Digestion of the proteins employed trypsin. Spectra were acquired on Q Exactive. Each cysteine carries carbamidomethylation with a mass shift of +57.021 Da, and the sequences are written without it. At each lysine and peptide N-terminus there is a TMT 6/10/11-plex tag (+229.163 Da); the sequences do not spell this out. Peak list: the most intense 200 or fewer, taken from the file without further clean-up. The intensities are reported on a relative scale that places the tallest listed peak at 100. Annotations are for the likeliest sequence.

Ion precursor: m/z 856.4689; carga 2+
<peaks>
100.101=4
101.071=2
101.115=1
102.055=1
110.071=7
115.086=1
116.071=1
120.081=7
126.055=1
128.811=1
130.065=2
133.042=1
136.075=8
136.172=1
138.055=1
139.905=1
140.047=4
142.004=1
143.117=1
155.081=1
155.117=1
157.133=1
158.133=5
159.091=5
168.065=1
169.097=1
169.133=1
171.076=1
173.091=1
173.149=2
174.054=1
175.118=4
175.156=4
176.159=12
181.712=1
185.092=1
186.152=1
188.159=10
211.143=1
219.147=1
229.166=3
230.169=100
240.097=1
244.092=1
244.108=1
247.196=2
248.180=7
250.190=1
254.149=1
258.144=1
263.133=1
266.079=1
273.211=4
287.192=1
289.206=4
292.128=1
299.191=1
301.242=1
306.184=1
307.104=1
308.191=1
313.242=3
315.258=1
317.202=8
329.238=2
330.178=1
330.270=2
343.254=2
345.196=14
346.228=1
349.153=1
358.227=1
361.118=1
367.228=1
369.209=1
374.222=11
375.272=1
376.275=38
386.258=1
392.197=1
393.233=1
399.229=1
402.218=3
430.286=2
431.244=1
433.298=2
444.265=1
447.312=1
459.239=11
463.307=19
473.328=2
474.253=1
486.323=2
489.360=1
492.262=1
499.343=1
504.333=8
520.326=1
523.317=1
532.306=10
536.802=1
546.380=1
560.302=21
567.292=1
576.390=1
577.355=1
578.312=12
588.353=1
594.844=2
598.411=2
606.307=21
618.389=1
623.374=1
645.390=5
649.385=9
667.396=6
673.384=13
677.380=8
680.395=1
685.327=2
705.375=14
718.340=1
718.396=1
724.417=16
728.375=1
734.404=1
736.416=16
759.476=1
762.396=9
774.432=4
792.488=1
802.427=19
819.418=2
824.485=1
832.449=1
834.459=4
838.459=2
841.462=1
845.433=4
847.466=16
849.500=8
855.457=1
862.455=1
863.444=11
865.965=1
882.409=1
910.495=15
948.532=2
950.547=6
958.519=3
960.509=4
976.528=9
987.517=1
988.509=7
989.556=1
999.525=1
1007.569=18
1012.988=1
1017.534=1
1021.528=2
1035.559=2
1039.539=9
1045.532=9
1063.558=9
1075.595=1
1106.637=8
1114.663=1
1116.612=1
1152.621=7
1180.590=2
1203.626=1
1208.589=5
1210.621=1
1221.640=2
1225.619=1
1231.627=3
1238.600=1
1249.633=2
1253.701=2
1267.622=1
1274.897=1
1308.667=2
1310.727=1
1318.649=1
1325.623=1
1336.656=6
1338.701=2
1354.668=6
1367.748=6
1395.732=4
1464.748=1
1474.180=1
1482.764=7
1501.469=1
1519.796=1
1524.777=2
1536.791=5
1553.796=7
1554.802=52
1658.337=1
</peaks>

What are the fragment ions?
y1 +K	376.28
y2 +Q	504.33
y3 +Y	667.40
y4 +G	724.42
y5 +W	910.50
y6 +E	1039.54
y7 +I	1152.62
y8 +W	1338.70
y9 +G	1395.73
b1 +S	317.20
b2 +G	374.22
b3 +W	560.30
b4 +I	673.38
b5 +E	802.43
b6 +W	988.51
b7 +G	1045.53
b8 +Y	1208.59
b9 +Q	1336.66
y2-H2O	486.32
y3-H2O	649.39
y6-H2O	1021.53
b9-H2O	1318.65
a1	289.21
a2	346.23
a3	532.31
a4	645.39
a5	774.43
a6	960.51
a7	1017.53
a8	1180.59
GYQ internal	349.15
Imm-Q	101.07
Imm-E	102.06
Imm-Y	136.08
Imm-W	159.09
tag ion	230.17

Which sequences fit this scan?
#1 SGWIEWGYQK (prob. 0.99)